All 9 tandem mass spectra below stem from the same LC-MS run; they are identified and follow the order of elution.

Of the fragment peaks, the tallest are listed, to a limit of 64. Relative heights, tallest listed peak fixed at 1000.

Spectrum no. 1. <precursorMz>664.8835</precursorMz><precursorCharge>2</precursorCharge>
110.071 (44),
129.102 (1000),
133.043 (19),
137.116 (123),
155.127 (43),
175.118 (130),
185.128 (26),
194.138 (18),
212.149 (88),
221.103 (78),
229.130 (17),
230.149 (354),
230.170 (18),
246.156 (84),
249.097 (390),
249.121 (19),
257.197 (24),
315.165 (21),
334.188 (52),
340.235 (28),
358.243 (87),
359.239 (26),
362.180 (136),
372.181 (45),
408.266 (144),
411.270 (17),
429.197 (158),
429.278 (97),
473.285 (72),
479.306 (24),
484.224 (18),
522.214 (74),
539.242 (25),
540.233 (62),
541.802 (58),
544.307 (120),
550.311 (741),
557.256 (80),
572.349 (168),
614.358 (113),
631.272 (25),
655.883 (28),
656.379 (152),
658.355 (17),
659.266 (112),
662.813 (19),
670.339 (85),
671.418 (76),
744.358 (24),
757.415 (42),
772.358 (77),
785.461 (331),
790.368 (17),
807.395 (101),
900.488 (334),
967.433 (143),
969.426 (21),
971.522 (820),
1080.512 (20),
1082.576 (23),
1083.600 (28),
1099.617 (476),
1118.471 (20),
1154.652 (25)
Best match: TKKADNVVNIAR
Match confidence: near certain
Protein: Nuclear pore complex protein Nup205 (NUP205, Q92621) | Location: 890-901 | Protein's organism: Homo sapiens | Residues the ladder does not order: none
Interpreted peaks: {"175.118": "y1", "185.128": "int IA", "229.130": "y2-NH3", "230.149": "b2", "246.156": "y2", "257.197": "int KK", "315.165": "int KAD", "340.235": "b3-H2O", "358.243": "b3", "359.239": "y3", "411.270": "b4-H2O", "429.278": "b4", "473.285": "y4", "541.802": "y10-NH3^2", "544.307": "b5", "550.311": "y10^2", "572.349": "y5", "614.358": "y11^2", "655.883": "prec-H2O^2", "658.355": "b6", "671.418": "y6", "757.415": "b7", "785.461": "y7", "900.488": "y8", "971.522": "y9", "1083.600": "b10", "1099.617": "y10", "1154.652": "b11"}

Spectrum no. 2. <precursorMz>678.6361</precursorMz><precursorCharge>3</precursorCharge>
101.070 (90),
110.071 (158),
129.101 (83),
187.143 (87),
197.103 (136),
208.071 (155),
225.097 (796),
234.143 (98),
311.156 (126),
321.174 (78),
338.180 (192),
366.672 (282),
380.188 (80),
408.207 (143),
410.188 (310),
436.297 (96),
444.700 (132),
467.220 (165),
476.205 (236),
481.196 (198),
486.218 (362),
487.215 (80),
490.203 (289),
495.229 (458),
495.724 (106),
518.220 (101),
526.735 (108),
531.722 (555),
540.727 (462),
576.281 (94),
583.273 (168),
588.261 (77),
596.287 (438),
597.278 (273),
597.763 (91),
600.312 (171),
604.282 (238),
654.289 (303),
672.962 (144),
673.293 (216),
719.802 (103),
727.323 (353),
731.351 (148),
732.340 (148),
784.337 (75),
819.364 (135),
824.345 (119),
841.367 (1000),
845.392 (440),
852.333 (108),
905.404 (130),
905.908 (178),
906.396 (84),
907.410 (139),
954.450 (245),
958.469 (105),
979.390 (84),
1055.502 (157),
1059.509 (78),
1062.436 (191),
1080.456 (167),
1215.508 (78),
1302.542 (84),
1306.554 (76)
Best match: SHLEHQSC[+57.0215]TINMTSSSSK
Match confidence: near certain
Protein: Interleukin-1 receptor-associated kinase 3 (IRAK3, Q9Y616) | Location: 319-336 | Protein's organism: Homo sapiens | Residues the ladder does not order: S1-H2, T13-S14, S17-K18
Interpreted peaks: {"101.070": "immonium Q", "110.071": "immonium H", "129.101": "y1-H2O", "197.103": "a2", "225.097": "b2", "234.143": "y2", "321.174": "y3", "338.180": "b3", "366.672": "b6^2", "380.188": "int HLE", "408.207": "y4", "410.188": "b7^2", "467.220": "b4", "481.196": "b8-H2O^2", "490.203": "b8^2", "531.722": "b9-H2O^2", "540.727": "b9^2", "576.281": "a5", "588.261": "b10-H2O^2", "596.287": "y6", "604.282": "b5", "654.289": "b11^2", "672.962": "prec-NH3^3", "673.293": "prec-NH3^3+i", "719.802": "b12^2", "727.323": "y7", "732.340": "b6", "784.337": "y14^2", "819.364": "b7", "824.345": "y8-NH3", "841.367": "y8", "905.404": "y16^2", "905.908": "y16^2+i", "954.450": "y9", "979.390": "b8", "1055.502": "y10", "1062.436": "b9-H2O", "1080.456": "b9"}

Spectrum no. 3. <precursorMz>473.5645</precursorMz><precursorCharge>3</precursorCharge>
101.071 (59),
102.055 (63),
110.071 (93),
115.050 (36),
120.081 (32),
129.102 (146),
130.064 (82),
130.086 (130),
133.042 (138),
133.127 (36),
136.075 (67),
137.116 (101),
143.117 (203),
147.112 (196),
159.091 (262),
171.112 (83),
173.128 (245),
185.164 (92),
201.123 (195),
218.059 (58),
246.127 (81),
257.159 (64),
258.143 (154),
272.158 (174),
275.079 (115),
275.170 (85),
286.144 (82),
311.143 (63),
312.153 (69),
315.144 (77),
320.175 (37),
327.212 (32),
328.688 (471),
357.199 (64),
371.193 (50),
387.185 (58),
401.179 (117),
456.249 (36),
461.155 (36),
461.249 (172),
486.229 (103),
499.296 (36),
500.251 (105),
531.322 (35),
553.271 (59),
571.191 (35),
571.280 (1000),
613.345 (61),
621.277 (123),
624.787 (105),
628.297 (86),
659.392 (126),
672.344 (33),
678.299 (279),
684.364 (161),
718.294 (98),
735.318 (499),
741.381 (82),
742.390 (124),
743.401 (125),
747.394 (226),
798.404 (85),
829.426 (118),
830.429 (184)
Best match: AVREDLGGC[+57.0215]WQK
Match confidence: near certain
Protein: Coiled-coil domain-containing protein 85B (CCDC85B, Q15834) | Location: 108-119 | Protein's organism: Homo sapiens | Residues the ladder does not order: A1-V2
Interpreted peaks: {"101.071": "immonium Q", "102.055": "immonium E", "115.050": "int GG", "129.102": "y1-H2O", "130.086": "y1-NH3", "133.042": "immonium C(cam)", "143.117": "a2", "147.112": "y1", "159.091": "immonium W", "171.112": "b2", "218.059": "int GC[+57.0215]", "257.159": "y2-H2O", "258.143": "y2-NH3", "275.079": "int GGC[+57.0215]", "275.170": "y2", "286.144": "b5^2", "311.143": "y4^2", "315.144": "int WQ", "327.212": "b3", "371.193": "b7^2", "401.179": "int RED", "456.249": "b4", "461.155": "int GGC[+57.0215]W", "461.249": "y3", "553.271": "b5-H2O", "571.280": "b5", "621.277": "y4", "624.787": "y10^2", "678.299": "y5", "684.364": "b6", "718.294": "y6-NH3", "735.318": "y6", "741.381": "b7", "798.404": "b8"}

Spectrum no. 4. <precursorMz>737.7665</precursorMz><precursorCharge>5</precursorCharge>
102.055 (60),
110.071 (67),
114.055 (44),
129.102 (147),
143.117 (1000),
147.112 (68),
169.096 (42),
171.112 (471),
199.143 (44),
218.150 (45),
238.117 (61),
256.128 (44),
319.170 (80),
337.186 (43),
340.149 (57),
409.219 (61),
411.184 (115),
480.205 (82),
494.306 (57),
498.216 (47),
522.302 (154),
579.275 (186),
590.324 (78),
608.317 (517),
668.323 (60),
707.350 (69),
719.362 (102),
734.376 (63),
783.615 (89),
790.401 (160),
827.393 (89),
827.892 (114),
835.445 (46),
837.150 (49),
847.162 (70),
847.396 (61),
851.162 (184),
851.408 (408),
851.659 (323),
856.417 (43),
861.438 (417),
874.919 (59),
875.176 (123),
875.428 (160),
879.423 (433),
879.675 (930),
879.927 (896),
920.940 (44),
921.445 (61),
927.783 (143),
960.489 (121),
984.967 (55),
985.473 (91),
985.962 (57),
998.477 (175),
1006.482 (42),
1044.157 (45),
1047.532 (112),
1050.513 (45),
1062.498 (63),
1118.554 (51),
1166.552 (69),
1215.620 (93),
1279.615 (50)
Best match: AVLGTIHPDPEIEESKQETSMILDSEKTSETAAK
Match confidence: very likely
Protein: Transport and Golgi organization protein 1 homolog (MIA3, Q5JRA6) | Location: 764-797 | Protein's organism: Homo sapiens | Residues the ladder does not order: A1-V2, L3-I6, P8-D9, P10-K16, T19-I22, D24-E26, T28-A32
Interpreted peaks: {"102.055": "immonium E", "110.071": "immonium H", "129.102": "y1-H2O", "143.117": "a2", "147.112": "y1", "171.112": "b2", "218.150": "y2", "409.219": "y8-H2O^2", "707.350": "y7", "734.376": "prec-NH3^5", "835.445": "y8", "856.417": "y16^2", "920.940": "y17^2", "921.445": "y17^2+i", "927.783": "y25^3", "984.967": "y18^2", "985.473": "y18^2+i", "998.477": "y27^3", "1044.157": "y28^3", "1166.552": "y11", "1279.615": "y12"}

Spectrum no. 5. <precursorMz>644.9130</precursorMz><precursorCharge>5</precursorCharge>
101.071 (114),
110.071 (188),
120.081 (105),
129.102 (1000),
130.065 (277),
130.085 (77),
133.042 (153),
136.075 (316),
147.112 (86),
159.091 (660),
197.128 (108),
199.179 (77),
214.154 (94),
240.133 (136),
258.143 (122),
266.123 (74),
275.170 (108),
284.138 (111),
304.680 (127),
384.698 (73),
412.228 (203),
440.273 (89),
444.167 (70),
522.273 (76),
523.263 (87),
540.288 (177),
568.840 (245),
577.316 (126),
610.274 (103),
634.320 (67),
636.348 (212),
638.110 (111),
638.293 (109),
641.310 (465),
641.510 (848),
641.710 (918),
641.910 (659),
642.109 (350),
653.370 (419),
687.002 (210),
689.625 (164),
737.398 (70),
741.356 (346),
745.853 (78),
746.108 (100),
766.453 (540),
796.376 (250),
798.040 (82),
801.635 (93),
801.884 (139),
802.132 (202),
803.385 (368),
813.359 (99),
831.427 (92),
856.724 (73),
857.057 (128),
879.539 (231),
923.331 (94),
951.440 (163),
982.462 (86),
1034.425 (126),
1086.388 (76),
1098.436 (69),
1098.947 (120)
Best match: QLKPWC[+57.0215]WYC[+57.0215]NRDFDDEKILIQHQK
Match confidence: near certain
Protein: BUB3-interacting and GLEBS motif-containing protein ZNF207 (ZNF207, O43670) | Location: 8-31 | Protein's organism: Homo sapiens | Residues the ladder does not order: Q1-W5, C9-D15, E16-K17
Interpreted peaks: {"101.071": "a1", "110.071": "immonium H", "120.081": "immonium F", "129.102": "y1-H2O", "130.085": "y1-NH3", "133.042": "immonium C(cam)", "136.075": "immonium Y", "147.112": "y1", "159.091": "immonium W", "214.154": "a2", "258.143": "y2-NH3", "266.123": "int QH", "275.170": "y2", "284.138": "int PW", "412.228": "y3", "440.273": "y7^2", "444.167": "int PWC[+57.0215]", "522.273": "y4-H2O", "523.263": "y4-NH3", "540.288": "y4", "568.840": "y9^2", "636.348": "b5-NH3", "641.310": "prec-H2O^5", "641.510": "prec-NH3^5", "641.710": "prec-NH3^5+i", "641.910": "prec-NH3^5+2i", "642.109": "prec-NH3^5+3i", "653.370": "b5", "687.002": "y16^3", "741.356": "y17^3", "766.453": "y6", "796.376": "b6-NH3", "803.385": "y18^3", "856.724": "b19^3", "857.057": "b19^3+i", "879.539": "y7", "982.462": "b7-NH3", "1034.425": "b15-NH3^2", "1098.947": "b16-NH3^2"}

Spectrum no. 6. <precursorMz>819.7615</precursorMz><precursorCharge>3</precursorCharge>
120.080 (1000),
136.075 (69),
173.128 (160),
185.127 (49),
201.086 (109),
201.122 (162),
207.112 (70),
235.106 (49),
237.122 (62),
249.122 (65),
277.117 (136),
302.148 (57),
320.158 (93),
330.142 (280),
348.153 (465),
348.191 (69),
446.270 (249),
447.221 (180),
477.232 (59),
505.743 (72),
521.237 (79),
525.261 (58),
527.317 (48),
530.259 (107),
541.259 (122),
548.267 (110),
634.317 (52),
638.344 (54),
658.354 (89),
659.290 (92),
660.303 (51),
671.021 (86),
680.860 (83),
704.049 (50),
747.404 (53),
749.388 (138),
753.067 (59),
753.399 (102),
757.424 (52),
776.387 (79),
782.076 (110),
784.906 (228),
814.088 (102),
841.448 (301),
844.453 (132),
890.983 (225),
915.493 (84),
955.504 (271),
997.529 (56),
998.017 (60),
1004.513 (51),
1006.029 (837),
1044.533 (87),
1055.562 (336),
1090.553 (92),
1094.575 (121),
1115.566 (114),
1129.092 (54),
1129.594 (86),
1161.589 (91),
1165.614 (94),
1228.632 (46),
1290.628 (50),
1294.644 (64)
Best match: [+42.0106]-ASFVTEVLAHSGRLEKEDLGTR
Match confidence: very likely
Protein: Centromere/kinetochore protein zw10 homolog (ZW10, O43264) | Location: 2-23 | Protein's organism: Homo sapiens | Residues the ladder does not order: S11-D18, L19-R22
Interpreted peaks: {"120.080": "immonium F", "173.128": "int VT-CO", "185.127": "int LA", "201.086": "b2", "201.122": "int VT", "207.112": "int SF-CO", "235.106": "int SF", "320.158": "a3", "330.142": "b3-H2O", "348.153": "b3", "348.191": "int FVT", "446.270": "y4", "447.221": "b4", "477.232": "int FVTE", "530.259": "b5-H2O", "548.267": "b5", "680.860": "y12^2", "749.388": "y13^2", "753.067": "y20^3", "753.399": "y20^3+i", "782.076": "y21^3", "784.906": "y14^2", "814.088": "prec-NH3^3", "841.448": "y15^2", "890.983": "y16^2", "955.504": "y17^2", "1006.029": "y18^2", "1055.562": "y19^2", "1129.092": "y20^2", "1129.594": "y20^2+i"}

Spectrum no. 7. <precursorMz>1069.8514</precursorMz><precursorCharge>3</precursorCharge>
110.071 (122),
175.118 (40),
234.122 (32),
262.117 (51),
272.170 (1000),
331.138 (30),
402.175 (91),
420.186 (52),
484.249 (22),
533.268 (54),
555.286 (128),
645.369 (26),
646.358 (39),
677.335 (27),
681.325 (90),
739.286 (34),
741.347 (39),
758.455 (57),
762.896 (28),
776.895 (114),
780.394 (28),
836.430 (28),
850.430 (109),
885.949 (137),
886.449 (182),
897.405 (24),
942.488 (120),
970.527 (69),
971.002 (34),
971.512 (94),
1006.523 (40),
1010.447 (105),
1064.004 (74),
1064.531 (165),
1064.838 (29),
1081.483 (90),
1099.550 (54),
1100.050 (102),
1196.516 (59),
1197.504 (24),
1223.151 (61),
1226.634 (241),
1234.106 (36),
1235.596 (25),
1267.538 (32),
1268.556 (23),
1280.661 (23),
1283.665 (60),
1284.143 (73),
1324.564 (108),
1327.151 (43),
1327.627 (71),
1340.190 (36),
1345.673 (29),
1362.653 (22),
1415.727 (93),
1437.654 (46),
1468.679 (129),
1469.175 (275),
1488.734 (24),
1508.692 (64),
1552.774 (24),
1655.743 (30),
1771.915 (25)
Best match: RFVLELPDC[+57.0215]TLAHFALGADAPGDADAPDPR
Match confidence: near certain
Protein: UMP-CMP kinase 2, mitochondrial (CMPK2, Q5EBM0) | Location: 32-61 | Protein's organism: Homo sapiens | Residues the ladder does not order: R1-E5, P7-D8, C9-A12, P21-D23, A24-D25, P27-D28
Interpreted peaks: {"110.071": "immonium H", "175.118": "y1", "272.170": "y2", "484.249": "y4", "555.286": "y5", "645.369": "b5", "741.347": "y7", "758.455": "b6", "776.895": "b13^2", "850.430": "b14^2", "885.949": "b15^2", "886.449": "b15^2+i", "942.488": "b16^2", "970.527": "b8", "971.002": "b17^2", "1006.523": "b18^2", "1010.447": "y10", "1081.483": "y11", "1099.550": "b20^2", "1100.050": "b20^2+i", "1196.516": "y12", "1234.106": "b23^2", "1267.538": "y13", "1324.564": "y14", "1362.653": "b26^2", "1415.727": "b12", "1437.654": "y15", "1468.679": "b28^2", "1469.175": "b28^2+i", "1508.692": "y16", "1552.774": "b13", "1655.743": "y17"}

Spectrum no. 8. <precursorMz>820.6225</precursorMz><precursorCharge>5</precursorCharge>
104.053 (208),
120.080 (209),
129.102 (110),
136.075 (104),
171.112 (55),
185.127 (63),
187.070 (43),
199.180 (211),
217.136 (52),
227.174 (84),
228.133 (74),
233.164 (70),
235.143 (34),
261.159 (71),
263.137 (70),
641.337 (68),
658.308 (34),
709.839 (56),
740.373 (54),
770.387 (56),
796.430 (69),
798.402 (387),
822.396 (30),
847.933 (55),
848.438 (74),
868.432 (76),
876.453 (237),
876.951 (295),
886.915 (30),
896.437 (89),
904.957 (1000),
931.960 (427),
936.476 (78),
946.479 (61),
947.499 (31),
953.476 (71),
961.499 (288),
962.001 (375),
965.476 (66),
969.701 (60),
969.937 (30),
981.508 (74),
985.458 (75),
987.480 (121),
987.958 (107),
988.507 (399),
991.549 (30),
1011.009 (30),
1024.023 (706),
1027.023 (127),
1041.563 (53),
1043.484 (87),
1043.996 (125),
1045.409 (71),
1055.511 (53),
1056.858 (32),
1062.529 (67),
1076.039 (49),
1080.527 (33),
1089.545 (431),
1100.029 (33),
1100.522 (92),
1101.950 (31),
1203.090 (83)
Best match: LIEHGVNTAEDLVREGEIAMLGGVGEENEKLWSFTKK
Match confidence: very likely
Protein: Cytokine receptor-like factor 3 (CRLF3, Q8IUI8) | Location: 98-134 | Protein's organism: Homo sapiens | Residues the ladder does not order: E3-A9, E10-L12, V13-E17, G25-L31, W32-K37
Interpreted peaks: {"104.053": "immonium M", "120.080": "immonium F", "129.102": "y1-H2O", "171.112": "int LG", "185.127": "int IA", "187.070": "int EG", "199.180": "a2", "227.174": "b2", "228.133": "int LGG", "641.337": "y17^3", "796.430": "y6", "798.402": "y13^2", "847.933": "y14^2", "848.438": "y14^2+i", "876.453": "y15^2", "876.951": "y15^2+i", "896.437": "y16-NH3^2", "904.957": "y16^2", "931.960": "b17^2", "936.476": "y25^3", "961.499": "y17^2", "962.001": "y17^2+i", "988.507": "b18^2", "1024.023": "b19^2", "1027.023": "y18^2", "1055.511": "y28^3", "1062.529": "y19^2", "1080.527": "b20-H2O^2", "1089.545": "b20^2", "1203.090": "b23^2"}

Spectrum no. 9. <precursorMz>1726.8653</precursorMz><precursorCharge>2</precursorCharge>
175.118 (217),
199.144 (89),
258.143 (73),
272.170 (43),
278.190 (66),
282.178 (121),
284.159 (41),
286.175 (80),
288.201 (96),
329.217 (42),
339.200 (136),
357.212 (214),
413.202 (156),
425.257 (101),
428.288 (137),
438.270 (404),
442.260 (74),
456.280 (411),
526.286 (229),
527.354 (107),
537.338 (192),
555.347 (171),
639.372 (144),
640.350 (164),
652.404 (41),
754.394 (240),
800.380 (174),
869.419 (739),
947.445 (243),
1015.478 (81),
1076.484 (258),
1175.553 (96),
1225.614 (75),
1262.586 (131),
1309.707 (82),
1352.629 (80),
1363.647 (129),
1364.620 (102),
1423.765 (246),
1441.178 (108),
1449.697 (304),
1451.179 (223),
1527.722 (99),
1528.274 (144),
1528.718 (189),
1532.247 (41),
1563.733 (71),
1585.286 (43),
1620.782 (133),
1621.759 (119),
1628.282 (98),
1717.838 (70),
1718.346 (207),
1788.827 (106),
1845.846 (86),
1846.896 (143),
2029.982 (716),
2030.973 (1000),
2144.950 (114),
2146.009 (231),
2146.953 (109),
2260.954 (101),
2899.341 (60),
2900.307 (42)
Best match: VVSIGVPVSELLDDPSGPAGSLTSVEFC[+57.0215]GGTHLR
Match confidence: near certain
Protein: Alanine--tRNA ligase, cytoplasmic (AARS1, P49588) | Location: 696-729 | Protein's organism: Homo sapiens | Residues the ladder does not order: V8-D14, P15-A19, S21-L22, G29-T31
Interpreted peaks: {"175.118": "y1", "199.144": "b2", "258.143": "int SIG", "284.159": "int PVS", "286.175": "b3", "288.201": "y2", "357.212": "int VSIG", "413.202": "int PVSE", "425.257": "y3", "428.288": "a5", "438.270": "b5-H2O", "456.280": "b5", "526.286": "int PVSEL", "527.354": "a6", "537.338": "b6-H2O", "555.347": "b6", "639.372": "int PVSELL", "640.350": "y6", "652.404": "b7", "800.380": "y7", "947.445": "y8", "1015.478": "y20^2", "1076.484": "y9", "1175.553": "y10", "1262.586": "y11", "1363.647": "y12", "1423.765": "b14", "1441.178": "y28-NH3^2", "1449.697": "y28^2", "1527.722": "y30^2", "1563.733": "y14", "1620.782": "y15", "1717.838": "prec-H2O^2", "1718.346": "prec-NH3^2", "2029.982": "y20", "2030.973": "y20+i"}

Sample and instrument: The material is from Homo sapiens. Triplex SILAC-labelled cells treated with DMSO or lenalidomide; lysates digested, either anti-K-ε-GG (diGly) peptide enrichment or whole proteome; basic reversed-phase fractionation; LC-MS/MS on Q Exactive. Recorded for this sample: extract: whole proteome; method: triplex SILAC (light/medium/heavy), basic reversed-phase fractionation, Q Exactive; silac mix: light lenalidomide 1 uM, medium lenalidomide 10 uM, heavy DMSO; fraction: 19. The peptides come from proteins digested with trypsin. The experiment used HCD for fragmentation.